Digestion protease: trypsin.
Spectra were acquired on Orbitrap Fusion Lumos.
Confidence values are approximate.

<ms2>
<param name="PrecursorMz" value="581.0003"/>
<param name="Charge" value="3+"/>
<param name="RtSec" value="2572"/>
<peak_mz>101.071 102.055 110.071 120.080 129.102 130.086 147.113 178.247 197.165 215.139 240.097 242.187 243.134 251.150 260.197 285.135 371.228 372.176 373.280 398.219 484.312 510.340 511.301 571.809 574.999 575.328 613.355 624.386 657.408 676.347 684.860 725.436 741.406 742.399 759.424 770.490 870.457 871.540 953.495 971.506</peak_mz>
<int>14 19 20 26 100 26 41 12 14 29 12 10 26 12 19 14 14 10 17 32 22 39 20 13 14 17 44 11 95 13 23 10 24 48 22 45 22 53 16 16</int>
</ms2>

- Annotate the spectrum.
  y1+ +K: 147.11
y2+ +I: 260.20
y3+ +L: 373.28
y4+ +H: 510.34
y5+ +F: 657.41
y6+ +L: 770.49
y7+ +T: 871.54
b2+ +KI: 242.19
b3+ +E: 371.23
b4+ +I: 484.31
b5+ +E: 613.36
b6+ +E: 742.40
b7+ +Q: 870.46
b8+ +T: 971.51
b11++ +LFH: 684.86
b12++ +L: 741.41
y1-H2O+: 129.10
y1-NH3+: 130.09
b8-H2O+: 953.50
b11-NH3++: 676.35
p-H2O+++: 575.00
p-NH3+++: 575.33
internal TL: 215.14
internal IE: 243.13
internal HL: 251.15
internal FH: 285.14
internal EIE: 372.18
internal LFH: 398.22
internal LFHL: 511.30
immonium Q: 101.07
immonium E: 102.06
immonium H: 110.07
immonium F: 120.08

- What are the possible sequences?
  KIEIEEQTLFHLIK
Probability: 0.99

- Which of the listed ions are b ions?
  b2, b3, b4, b5, b6, b7, b8, b11 and b12.

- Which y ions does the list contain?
  y1, y2, y3, y4, y5, y6 and y7.